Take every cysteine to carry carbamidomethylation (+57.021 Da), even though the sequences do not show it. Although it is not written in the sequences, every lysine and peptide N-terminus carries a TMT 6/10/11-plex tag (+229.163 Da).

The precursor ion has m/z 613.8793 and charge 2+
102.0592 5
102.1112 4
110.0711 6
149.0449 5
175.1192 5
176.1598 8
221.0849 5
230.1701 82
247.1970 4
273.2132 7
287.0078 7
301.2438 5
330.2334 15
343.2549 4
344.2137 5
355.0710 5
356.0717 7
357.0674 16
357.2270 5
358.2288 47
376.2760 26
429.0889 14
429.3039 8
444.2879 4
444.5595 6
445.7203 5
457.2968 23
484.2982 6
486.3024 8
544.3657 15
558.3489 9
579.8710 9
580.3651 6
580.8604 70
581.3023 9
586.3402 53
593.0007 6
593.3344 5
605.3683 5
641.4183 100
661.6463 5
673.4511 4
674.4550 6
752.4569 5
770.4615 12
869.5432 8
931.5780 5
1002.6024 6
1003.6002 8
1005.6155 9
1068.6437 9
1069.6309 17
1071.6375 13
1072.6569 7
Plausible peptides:
1) QVEPPAK (prob. 98%)
Modifications: only the fixed ones | Chemical formula: C50[13C]8H97N11[15N]2O15 | Error: +0.3 ppm | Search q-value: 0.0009 | Neutral mass: 1225.744 Da | Stretches of unproven order: P5-A6
Peak identities: 641.4183 -> y4, 230.1701 -> cleaved tag, 586.3402 -> b3, 358.2288 -> b1, 376.2760 -> y1, 457.2968 -> b2, 544.3657 -> y3, 330.2334 -> a1, 770.4615 -> y5, 558.3489 -> a3, 429.3039 -> a2, 605.3683 -> prec-NH3 2+, 752.4569 -> y5-H2O

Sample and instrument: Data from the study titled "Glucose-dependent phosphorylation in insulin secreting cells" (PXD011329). Organism(s): Rattus norvegicus. Experimental condition: strain: INS-1E; material: cell lysate; medium: Krebs-Ringer bicarbonate HEPES buffer; multiplexed conditions: high glucose 16.7 mM and low glucose 2.5 mM at 5, 30 and 60 min. Digestion of the proteins employed trypsin. Measurements were performed with LTQ Orbitrap Elite as the instrument.